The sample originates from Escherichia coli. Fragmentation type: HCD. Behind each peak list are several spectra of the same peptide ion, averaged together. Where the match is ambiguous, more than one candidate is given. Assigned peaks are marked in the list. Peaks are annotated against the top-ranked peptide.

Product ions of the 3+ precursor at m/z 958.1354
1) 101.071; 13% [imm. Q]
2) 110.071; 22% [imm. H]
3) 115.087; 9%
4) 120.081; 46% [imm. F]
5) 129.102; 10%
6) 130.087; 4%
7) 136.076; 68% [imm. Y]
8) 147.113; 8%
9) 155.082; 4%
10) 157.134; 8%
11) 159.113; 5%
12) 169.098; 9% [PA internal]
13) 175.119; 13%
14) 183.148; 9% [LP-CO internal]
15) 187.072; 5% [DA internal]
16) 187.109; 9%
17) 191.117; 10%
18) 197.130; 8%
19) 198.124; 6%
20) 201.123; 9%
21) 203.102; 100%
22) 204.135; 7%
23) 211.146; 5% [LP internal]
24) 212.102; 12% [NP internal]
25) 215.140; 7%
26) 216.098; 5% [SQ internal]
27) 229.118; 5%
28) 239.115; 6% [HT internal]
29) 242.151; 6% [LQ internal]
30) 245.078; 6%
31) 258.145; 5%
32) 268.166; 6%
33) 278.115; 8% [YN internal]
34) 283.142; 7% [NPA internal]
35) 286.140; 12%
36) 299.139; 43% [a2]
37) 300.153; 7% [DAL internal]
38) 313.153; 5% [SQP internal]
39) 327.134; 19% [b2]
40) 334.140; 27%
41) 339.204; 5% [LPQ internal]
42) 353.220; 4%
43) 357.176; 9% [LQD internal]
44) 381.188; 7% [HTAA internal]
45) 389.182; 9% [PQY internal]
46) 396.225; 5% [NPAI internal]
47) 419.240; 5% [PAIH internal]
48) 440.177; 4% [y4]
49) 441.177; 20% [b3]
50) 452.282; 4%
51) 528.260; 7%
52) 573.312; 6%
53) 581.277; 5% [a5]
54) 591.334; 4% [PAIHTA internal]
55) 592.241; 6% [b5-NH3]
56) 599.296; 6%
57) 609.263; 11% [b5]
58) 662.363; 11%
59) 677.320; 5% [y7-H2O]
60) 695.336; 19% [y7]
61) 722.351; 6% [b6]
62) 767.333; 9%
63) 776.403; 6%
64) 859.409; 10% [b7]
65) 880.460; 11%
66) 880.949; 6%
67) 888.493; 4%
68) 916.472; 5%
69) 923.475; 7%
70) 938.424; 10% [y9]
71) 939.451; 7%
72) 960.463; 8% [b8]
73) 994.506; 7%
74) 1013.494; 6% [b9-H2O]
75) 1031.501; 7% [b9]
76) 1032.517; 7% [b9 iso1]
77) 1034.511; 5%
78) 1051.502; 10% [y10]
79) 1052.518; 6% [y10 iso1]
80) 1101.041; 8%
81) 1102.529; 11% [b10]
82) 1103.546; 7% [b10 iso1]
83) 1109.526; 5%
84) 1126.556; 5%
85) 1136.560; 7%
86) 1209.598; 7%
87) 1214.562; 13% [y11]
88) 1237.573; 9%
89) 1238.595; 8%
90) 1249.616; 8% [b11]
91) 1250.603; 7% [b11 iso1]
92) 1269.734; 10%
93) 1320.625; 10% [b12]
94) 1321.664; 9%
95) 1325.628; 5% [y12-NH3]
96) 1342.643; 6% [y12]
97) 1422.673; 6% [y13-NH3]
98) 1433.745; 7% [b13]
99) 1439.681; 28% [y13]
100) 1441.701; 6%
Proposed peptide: YYNPAIHTAAFALPQYLQDALASQPS with a sodium ion in place of a proton (+21.982 Da); the site is not settled (confidence 0.99)
Protein's organism: Escherichia coli